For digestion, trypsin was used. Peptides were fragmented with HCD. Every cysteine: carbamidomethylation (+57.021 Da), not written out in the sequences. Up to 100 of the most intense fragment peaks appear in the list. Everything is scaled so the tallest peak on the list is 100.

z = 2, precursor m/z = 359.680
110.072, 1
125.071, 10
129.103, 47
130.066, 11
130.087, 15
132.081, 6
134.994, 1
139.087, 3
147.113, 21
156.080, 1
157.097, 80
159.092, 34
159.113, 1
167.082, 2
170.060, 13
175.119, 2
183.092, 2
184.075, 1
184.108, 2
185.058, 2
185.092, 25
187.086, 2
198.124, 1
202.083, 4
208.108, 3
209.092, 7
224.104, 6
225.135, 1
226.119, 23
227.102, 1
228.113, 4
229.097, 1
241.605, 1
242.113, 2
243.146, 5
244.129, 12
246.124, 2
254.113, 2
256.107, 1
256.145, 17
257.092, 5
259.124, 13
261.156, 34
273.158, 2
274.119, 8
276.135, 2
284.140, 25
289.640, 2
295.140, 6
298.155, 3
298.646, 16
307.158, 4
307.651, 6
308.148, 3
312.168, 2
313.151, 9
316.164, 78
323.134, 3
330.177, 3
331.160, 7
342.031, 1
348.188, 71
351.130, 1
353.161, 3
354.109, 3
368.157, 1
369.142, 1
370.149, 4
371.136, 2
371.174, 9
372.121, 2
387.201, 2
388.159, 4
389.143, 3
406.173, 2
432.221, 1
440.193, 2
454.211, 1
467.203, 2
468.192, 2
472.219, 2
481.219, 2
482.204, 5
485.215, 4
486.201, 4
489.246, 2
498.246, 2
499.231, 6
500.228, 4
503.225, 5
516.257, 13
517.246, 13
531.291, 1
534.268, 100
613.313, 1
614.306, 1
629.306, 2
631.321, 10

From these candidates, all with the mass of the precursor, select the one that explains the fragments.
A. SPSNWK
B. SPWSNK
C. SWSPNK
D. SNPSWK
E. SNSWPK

B.

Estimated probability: 98%
Peak identities: y1-H2O at 129.103, y1-NH3 at 130.087, y1 at 147.113, a2 at 157.097, imm(W) at 159.092, b2-H2O at 167.082, b2 at 185.092, internal SN at 202.083, y2-H2O at 243.146, y2-NH3 at 244.129, internal WS-CO at 246.124, internal WS-H2O at 256.107, internal PW-CO at 256.145, y4-NH3²⁺ at 259.124, y2 at 261.156, internal WS at 274.119, internal PW at 284.140, y5-H2O²⁺ at 307.158, y5-NH3²⁺ at 307.651, y5²⁺ at 316.164, y3-H2O at 330.177, y3-NH3 at 331.160, y3 at 348.188, b3-H2O at 353.161, internal WSN-H2O at 370.149, b3 at 371.174, internal WSN at 388.159, b4-H2O at 440.193, internal PWSN at 485.215, y4-H2O at 516.257, y4-NH3 at 517.246, y4 at 534.268, y5-H2O at 613.313, y5 at 631.321